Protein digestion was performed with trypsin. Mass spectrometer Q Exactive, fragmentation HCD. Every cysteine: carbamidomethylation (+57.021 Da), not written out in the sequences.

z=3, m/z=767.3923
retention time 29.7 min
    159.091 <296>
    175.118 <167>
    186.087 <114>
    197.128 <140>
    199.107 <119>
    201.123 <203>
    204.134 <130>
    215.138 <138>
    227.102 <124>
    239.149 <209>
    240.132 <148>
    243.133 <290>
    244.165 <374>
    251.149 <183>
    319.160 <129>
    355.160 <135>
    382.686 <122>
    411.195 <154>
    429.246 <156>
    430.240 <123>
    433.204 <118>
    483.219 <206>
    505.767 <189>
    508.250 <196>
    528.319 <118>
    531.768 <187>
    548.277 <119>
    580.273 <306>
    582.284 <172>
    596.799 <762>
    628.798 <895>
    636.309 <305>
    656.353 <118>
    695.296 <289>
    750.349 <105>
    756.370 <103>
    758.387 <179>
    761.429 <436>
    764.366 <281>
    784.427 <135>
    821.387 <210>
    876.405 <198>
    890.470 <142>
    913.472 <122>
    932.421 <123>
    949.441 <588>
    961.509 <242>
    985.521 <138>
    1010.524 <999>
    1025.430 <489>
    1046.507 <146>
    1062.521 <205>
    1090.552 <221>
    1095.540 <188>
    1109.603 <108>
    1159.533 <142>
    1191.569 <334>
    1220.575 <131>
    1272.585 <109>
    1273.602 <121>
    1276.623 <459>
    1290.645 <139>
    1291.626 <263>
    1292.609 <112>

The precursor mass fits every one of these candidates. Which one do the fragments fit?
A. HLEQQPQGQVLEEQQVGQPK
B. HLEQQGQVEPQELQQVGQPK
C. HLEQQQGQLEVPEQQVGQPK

The peptide is HLEQQQGQLEVPEQQVGQPK (C). The number of matched b and y ions is 9 for A, 9 for B and 20 for C.

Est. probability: 0.99
Assigned peaks:
| m/z | ion |
|---|---|
| 244.165 | y2 |
| 251.149 | b2 |
| 355.160 | int. PEQ |
| 382.686 | b6++ |
| 411.195 | b7++ |
| 429.246 | y4 |
| 483.219 | int. PEQQ |
| 505.767 | y9++ |
| 508.250 | b4 |
| 528.319 | y5 |
| 531.768 | b9++ |
| 582.284 | int. PEQQV |
| 636.309 | b5 |
| 750.349 | b13-NH3++ |
| 764.366 | b6 |
| 784.427 | y7 |
| 821.387 | b7 |
| 913.472 | y8 |
| 932.421 | b8-NH3 |
| 949.441 | b8 |
| 1010.524 | y9 |
| 1062.521 | b9 |
| 1109.603 | y10 |
| 1191.569 | b10 |
| 1273.602 | b11-NH3 |
| 1290.645 | b11 |